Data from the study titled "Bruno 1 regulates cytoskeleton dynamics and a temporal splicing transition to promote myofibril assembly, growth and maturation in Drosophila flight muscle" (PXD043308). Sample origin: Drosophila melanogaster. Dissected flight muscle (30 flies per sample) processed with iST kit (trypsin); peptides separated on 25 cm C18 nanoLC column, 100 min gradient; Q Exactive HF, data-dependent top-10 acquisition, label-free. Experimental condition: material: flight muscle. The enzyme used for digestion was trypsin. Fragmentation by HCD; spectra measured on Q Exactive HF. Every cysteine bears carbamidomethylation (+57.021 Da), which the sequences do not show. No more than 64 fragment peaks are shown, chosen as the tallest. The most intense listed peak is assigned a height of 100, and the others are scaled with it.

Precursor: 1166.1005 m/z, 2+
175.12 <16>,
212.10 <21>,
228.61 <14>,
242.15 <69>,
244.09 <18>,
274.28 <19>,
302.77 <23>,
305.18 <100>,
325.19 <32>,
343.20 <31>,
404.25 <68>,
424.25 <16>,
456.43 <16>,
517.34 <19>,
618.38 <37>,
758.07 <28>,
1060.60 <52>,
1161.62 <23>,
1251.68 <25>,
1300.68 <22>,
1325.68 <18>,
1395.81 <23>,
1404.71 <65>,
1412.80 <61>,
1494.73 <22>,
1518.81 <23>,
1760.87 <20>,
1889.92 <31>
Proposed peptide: IQTVENELDQTQ[+0.9840]EALTLVTGK (confidence 0.90)
Modified residues: deamidation on Q12; Precursor error: +0.5 ppm; Share of listed intensity explained: 64%; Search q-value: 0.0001
Fragment matches: b2 = 242.15, EN internal = 244.09, y3 = 305.18, b3-H2O = 325.19, b3 = 343.20, y4 = 404.25, b4-H2O = 424.25, y5 = 517.34, y6 = 618.38, y10 = 1060.60, y11 = 1161.62, y13 = 1404.71, y16 = 1760.87, y17 = 1889.92